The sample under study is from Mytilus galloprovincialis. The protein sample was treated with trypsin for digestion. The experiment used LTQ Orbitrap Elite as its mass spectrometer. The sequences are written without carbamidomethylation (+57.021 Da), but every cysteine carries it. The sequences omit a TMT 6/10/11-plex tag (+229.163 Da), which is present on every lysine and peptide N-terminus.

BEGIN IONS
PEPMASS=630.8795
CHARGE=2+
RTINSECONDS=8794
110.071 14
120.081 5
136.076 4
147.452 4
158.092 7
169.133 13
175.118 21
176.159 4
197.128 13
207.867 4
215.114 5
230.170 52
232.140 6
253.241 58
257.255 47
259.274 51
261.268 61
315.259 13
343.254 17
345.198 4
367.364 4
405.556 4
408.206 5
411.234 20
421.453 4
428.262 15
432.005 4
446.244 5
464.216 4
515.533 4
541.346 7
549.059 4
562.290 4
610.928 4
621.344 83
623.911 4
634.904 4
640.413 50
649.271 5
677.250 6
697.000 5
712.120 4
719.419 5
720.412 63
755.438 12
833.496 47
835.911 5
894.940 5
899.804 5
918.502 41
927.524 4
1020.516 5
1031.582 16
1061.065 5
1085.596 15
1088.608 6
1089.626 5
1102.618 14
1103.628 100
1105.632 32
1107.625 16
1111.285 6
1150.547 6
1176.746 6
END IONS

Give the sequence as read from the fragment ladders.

The precursor sits at m/z 630.8795 with charge 2+, so the neutral mass is 1259.744 Da.

y series (read from the C-terminus; start 19.018, water plus a proton):
y1 175.118: +156.100 = R
y2 232.140: +57.022 = G
y4 428.262: +196.122 = a gap consistent with P + V
y5 541.346: +113.084 = L/I
y6 640.413: +99.067 = V
y7 755.438: +115.025 = D
y8 918.502: +163.064 = Y
Intact peptide (MH+) less the final y ion: 342.25 = L/I with the terminal +229.16

The b series is read from the N-terminus and starts from a proton (1.007):
b1 343.254: +342.247 = L/I with the terminal +229.16
b3 621.344: +278.090 = a gap consistent with D + Y, or F + M, or M + M(+15.99)
b4 720.412: +99.068 = V
b5 833.496: +113.084 = L/I

Putting the steps together: LYDVL[gap 196.122]GR. This is not a full sequence. L stands for leucine or isoleucine, which have the same mass.

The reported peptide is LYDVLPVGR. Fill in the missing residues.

PV accounts for the 196.122 gap (calc. 196.121).
Peptide mass: 1259.744 Da (calculated).

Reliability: 0.99
Peak identities:
ion	m/z
y1	175.118
y2	232.140
y4	428.262
y5	541.346
y6	640.413
y7	755.438
y8	918.502
b1	343.254
b3	621.344
b4	720.412
b5	833.496
y1-NH3	158.092
y2-NH3	215.114
y4-NH3	411.234
a1	315.259
imm. Y	136.076
intact tag	230.170